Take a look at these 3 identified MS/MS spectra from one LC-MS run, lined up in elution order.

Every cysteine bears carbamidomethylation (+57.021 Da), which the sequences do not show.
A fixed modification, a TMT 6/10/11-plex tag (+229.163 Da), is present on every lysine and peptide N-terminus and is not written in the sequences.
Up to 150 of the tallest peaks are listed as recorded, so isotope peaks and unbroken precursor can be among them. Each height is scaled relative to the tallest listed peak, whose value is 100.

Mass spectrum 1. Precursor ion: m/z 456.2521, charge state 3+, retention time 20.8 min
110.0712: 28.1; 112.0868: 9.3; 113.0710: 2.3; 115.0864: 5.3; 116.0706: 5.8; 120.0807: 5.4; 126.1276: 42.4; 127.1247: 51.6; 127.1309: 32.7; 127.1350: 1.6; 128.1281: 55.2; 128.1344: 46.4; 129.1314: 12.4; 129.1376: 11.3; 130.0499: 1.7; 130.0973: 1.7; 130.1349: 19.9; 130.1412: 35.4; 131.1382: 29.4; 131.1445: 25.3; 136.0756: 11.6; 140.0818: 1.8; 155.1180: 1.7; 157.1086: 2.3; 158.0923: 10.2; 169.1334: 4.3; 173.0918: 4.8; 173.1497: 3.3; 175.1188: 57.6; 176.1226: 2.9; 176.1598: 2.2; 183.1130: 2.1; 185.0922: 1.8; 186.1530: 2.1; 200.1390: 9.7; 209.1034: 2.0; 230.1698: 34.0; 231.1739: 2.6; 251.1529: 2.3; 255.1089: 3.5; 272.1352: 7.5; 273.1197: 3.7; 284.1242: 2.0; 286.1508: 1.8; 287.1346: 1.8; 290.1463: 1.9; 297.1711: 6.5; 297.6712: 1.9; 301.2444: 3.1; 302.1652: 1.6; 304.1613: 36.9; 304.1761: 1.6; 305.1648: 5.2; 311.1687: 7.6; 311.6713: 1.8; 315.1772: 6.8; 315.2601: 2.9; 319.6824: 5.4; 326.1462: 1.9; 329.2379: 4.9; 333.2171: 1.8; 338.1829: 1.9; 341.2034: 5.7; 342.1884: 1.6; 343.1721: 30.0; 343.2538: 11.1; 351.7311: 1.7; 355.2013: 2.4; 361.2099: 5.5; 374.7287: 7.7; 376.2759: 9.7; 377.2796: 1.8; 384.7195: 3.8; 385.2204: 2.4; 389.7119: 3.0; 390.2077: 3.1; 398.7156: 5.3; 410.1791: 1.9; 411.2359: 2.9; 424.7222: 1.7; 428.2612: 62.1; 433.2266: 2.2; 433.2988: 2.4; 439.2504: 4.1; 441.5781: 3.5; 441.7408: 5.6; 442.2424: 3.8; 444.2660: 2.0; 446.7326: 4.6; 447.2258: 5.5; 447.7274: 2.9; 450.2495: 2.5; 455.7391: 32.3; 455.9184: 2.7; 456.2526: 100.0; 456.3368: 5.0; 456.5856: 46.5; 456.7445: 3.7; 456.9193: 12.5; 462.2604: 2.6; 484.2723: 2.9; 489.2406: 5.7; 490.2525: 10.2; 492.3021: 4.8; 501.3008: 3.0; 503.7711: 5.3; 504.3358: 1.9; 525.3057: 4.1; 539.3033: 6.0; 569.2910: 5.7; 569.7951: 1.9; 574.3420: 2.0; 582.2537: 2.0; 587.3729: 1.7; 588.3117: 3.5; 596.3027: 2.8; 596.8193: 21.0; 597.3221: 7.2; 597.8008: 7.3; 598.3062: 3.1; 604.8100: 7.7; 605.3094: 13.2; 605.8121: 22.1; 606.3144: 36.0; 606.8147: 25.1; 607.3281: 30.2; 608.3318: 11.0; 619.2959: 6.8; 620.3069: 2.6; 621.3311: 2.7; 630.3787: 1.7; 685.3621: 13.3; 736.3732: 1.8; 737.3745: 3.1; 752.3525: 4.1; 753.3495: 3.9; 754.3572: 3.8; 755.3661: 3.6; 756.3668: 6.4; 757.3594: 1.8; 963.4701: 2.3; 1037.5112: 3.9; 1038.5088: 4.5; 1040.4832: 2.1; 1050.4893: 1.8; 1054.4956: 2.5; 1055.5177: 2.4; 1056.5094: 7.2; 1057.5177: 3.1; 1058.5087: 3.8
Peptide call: MEETKDR 99%
PTMs: only the fixed ones | Taxon: Mus musculus | Residues whose order the peaks leave open: T4-K5
What each peak is: imm(R-NH3) = 112.0868; tag reporter = 126.1276; tag reporter = 127.1247; tag reporter = 127.1309; tag reporter = 127.1350; tag reporter = 128.1281; tag reporter = 128.1344; tag reporter = 129.1314; tag reporter = 129.1376; tag reporter = 130.1349; tag reporter = 130.1412; tag reporter = 131.1382; tag reporter = 131.1445; y1-H2O = 157.1086; y1-NH3 = 158.0923; y1 = 175.1188; y1 13C = 176.1226; tag ion = 230.1698; tag ion 13C = 231.1739; y2-H2O = 272.1352; y2-NH3 = 273.1197; y2 = 290.1463; a1 = 333.2171; b1 = 361.2099; y4++ = 374.7287; y5++ = 439.2504; precursor-H2O+++ = 450.2495; precursor+++ = 456.2526; precursor+++ 13C = 456.5856; precursor+++ 13C2 = 456.9193; a2 = 462.2604; b2 = 490.2525; y6++ = 503.7711; b5++ = 539.3033; int TKD = 574.3420; b6++ = 596.8193; b6++ 13C = 597.3221; b3 = 619.2959; y3-NH3 = 630.3787

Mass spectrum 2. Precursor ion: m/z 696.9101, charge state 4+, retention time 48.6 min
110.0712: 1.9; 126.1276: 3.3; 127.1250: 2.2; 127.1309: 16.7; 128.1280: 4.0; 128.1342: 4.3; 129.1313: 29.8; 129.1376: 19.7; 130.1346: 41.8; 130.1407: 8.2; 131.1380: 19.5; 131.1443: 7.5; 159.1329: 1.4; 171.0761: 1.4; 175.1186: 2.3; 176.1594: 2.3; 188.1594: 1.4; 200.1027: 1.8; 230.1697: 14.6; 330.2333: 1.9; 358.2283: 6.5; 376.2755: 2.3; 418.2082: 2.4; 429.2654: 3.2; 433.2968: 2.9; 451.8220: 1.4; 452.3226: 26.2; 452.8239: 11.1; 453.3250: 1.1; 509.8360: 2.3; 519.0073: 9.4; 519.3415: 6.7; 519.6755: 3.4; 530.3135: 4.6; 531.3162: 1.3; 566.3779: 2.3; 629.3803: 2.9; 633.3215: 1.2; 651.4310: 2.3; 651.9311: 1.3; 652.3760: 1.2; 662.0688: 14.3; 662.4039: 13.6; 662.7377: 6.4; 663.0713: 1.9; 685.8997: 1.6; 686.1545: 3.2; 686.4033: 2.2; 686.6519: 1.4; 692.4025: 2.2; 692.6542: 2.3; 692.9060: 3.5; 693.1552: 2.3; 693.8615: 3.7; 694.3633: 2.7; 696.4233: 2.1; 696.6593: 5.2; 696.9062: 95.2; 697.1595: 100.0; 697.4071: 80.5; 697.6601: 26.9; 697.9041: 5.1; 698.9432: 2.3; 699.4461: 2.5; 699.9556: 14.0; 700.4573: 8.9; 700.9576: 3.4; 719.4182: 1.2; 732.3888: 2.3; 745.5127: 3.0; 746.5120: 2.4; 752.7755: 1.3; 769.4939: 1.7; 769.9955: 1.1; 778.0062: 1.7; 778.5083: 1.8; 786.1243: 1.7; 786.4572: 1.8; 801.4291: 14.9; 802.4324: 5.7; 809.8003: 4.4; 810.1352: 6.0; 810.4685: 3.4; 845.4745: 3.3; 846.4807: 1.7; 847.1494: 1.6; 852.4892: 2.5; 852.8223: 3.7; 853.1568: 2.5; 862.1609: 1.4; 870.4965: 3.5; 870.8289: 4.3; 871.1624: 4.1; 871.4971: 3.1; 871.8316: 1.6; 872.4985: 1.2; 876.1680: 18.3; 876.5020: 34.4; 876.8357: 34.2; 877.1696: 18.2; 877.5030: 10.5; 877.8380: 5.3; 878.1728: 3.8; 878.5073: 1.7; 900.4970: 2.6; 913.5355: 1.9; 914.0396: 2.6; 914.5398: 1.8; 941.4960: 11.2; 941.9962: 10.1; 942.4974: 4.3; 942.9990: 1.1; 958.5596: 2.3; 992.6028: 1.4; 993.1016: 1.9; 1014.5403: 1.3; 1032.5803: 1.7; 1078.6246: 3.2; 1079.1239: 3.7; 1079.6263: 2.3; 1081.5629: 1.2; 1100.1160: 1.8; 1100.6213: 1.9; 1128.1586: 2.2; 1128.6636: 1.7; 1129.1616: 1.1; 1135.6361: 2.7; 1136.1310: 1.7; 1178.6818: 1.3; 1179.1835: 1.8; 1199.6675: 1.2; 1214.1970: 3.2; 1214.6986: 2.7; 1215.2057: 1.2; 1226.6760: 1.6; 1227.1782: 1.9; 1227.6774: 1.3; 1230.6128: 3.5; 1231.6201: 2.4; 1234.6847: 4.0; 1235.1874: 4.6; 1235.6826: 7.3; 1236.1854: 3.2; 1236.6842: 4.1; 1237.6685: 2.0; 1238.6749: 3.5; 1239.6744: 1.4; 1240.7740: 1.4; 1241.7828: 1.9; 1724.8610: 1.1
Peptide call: QATVGDVNTDRPGLLDLKGK 99%
PTMs: only the fixed ones | Taxon: Mus musculus | Residues whose order the peaks leave open: T9-D10, G13-L14, L17-K18
What each peak is: tag reporter = 126.1276; tag reporter = 127.1250; tag reporter = 127.1309; tag reporter = 128.1280; tag reporter = 128.1342; tag reporter = 129.1313; tag reporter = 129.1376; tag reporter = 130.1346; tag reporter = 130.1407; tag reporter = 131.1380; tag reporter = 131.1443; tag ion = 230.1697; a1 = 330.2333; b1 = 358.2283; y1 = 376.2755; b2 = 429.2654; y2 = 433.2968; y4++ = 452.3226; y4++ 13C = 452.8239; y4++ 13C2 = 453.3250; y5++ = 509.8360; y10+++ = 519.0073; y10+++ 13C = 519.3415; y10+++ 13C2 = 519.6755; b3 = 530.3135; b3 13C = 531.3162; y6++ = 566.3779; b4 = 629.3803; y8++ = 651.4310; y8++ 13C = 651.9311; y14+++ = 662.0688; y14+++ 13C = 662.4039; y14+++ 13C2 = 662.7377; y14+++ 13C3 = 663.0713; b5 = 686.4033; precursor-H2O++++ = 692.4025; precursor-NH3++++ = 692.6542; precursor-NH3++++ 13C = 692.9060; precursor-NH3++++ 13C2 = 693.1552; b11++ = 693.8615; b11++ 13C = 694.3633; precursor++++ = 696.9062; precursor++++ 13C = 697.1595; precursor++++ 13C2 = 697.4071; precursor++++ 13C3 = 697.6601; y9++ = 699.9556; y9++ 13C = 700.4573; y9++ 13C2 = 700.9576; y16+++ = 719.4182; y10-NH3++ = 769.4939; y10-NH3++ 13C = 769.9955; y10++ = 778.0062; y10++ 13C = 778.5083; y18+++ = 786.1243; y18+++ 13C = 786.4572; b6 = 801.4291; b6 13C = 802.4324; y19+++ = 809.8003; y19+++ 13C = 810.1352; y19+++ 13C2 = 810.4685; a7 = 872.4985; b7 = 900.4970; b16++ = 941.4960; b16++ 13C = 941.9962; b16++ 13C2 = 942.4974; b16++ 13C3 = 942.9990; y14++ = 992.6028; y14++ 13C = 993.1016; b8 = 1014.5403; y16++ = 1078.6246; y16++ 13C = 1079.1239; y16++ 13C2 = 1079.6263; y17++ = 1128.1586; y17++ 13C = 1128.6636; y17++ 13C2 = 1129.1616; y18++ = 1178.6818; y18++ 13C = 1179.1835; y19++ = 1214.1970; y19++ 13C = 1214.6986; y19++ 13C2 = 1215.2057; b10 = 1230.6128; b10 13C = 1231.6201

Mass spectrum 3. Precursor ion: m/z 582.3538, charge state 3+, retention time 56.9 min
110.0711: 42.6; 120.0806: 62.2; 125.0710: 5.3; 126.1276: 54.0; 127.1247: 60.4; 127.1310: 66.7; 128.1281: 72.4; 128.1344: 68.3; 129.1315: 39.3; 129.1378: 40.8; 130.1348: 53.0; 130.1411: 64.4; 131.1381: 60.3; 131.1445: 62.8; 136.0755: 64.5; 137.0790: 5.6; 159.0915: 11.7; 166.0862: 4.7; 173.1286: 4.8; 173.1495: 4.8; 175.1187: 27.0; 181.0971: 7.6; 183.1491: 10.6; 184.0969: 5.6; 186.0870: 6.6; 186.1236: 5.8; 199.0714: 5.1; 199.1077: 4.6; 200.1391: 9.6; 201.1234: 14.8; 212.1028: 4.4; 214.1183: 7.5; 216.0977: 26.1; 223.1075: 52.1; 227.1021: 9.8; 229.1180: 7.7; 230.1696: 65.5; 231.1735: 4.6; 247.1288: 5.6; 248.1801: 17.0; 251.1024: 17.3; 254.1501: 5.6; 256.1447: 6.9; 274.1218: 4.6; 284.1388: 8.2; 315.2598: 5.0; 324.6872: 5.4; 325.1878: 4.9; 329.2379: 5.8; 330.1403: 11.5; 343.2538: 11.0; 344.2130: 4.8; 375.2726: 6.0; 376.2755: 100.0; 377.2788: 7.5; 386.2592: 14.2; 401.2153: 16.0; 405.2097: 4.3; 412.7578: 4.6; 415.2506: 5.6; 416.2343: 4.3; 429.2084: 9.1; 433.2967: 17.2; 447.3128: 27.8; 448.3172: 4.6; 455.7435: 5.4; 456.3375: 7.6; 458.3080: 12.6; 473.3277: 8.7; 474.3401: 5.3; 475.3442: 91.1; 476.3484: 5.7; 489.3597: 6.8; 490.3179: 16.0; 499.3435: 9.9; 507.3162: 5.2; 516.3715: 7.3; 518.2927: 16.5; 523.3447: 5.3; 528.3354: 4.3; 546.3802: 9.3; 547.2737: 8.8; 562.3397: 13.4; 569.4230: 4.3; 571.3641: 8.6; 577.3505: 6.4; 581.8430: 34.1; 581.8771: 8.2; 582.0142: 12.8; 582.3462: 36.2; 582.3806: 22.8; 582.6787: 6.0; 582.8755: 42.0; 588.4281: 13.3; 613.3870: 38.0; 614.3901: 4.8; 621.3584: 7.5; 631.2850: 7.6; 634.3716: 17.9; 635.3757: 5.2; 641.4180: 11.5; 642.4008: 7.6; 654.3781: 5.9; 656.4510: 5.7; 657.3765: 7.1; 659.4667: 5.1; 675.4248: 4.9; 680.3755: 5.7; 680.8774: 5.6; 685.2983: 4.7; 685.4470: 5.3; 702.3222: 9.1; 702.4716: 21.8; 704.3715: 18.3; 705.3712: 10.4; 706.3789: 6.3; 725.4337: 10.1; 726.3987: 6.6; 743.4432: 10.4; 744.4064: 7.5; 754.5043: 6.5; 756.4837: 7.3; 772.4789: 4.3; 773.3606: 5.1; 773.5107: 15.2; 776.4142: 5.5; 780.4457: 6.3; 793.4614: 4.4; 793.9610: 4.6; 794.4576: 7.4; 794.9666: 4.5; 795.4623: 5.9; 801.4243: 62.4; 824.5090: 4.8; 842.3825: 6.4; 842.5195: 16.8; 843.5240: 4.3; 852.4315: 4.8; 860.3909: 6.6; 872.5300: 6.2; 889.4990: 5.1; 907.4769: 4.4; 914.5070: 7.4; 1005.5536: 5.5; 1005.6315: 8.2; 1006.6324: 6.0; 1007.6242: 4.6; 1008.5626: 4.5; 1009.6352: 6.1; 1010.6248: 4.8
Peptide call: LLLSSETPIEGK 90%
PTMs: only the fixed ones | Taxon: Mus musculus | Residues whose order the peaks leave open: S5-E6
What each peak is: tag reporter = 126.1276; tag reporter = 127.1247; tag reporter = 127.1310; tag reporter = 128.1281; tag reporter = 128.1344; tag reporter = 129.1315; tag reporter = 129.1378; tag reporter = 130.1348; tag reporter = 130.1411; tag reporter = 131.1381; tag reporter = 131.1445; tag ion = 230.1696; tag ion 13C = 231.1735; a1 = 315.2598; b1 = 343.2538; y1 = 376.2755; y1 13C = 377.2788; y2 = 433.2967; b2 = 456.3375; y3 = 562.3397; b3 = 569.4230; b4 = 656.4510; y4 = 675.4248; y5 = 772.4789; b6 = 872.5300

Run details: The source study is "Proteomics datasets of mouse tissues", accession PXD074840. Material from Mus musculus was analysed. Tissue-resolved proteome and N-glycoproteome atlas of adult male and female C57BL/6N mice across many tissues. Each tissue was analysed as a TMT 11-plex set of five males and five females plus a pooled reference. The digest was prepared with trypsin. Which instrument and fragmentation? Orbitrap Exploris 240 and HCD.